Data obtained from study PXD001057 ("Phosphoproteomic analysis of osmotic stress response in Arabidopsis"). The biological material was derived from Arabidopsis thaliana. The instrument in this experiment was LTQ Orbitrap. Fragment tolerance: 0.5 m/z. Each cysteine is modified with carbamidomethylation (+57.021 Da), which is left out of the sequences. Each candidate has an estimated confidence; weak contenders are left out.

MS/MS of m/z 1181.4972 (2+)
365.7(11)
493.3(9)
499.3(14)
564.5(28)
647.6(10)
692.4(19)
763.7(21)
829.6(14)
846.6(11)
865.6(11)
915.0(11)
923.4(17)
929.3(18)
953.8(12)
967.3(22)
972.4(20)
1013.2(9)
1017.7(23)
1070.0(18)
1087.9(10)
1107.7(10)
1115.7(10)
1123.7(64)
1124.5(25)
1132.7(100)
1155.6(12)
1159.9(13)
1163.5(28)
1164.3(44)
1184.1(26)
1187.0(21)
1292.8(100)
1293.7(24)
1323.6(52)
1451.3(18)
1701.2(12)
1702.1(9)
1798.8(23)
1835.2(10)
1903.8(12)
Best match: unidentified
Precursor neutral mass: 2360.980 Da